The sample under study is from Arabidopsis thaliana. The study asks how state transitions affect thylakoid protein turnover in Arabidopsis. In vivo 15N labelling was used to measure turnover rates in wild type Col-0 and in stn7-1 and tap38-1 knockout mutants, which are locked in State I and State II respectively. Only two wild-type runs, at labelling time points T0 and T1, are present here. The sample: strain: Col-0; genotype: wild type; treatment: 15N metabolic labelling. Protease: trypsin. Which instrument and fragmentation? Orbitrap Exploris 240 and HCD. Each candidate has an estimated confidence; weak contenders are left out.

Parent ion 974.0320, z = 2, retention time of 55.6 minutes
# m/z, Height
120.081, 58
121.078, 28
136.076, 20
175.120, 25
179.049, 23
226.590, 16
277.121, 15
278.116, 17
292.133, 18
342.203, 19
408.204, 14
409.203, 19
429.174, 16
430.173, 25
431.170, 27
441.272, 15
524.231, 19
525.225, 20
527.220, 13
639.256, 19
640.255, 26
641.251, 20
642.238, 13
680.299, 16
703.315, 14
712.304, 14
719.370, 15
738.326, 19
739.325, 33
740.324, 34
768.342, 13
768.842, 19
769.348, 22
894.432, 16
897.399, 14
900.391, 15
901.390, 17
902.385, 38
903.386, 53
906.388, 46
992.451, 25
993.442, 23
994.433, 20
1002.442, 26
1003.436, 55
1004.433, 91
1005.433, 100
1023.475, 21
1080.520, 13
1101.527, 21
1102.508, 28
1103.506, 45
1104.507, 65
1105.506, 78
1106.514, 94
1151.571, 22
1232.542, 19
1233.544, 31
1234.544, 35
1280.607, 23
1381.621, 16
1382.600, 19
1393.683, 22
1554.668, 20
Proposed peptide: LVEVLLEKETIGGDEFR (90%)
Calculated monoisotopic mass: 1946.0361 Da
Precursor mass error: +6.9 ppm
Cleavages seen: 9 of 16
Identified fragments:
mz,ion
175.120,y1
680.299,y6
894.432,y8
1023.475,y9
1151.571,y10
1280.607,y11
1393.683,y12
342.203,b3
441.272,b4
120.081,F immonium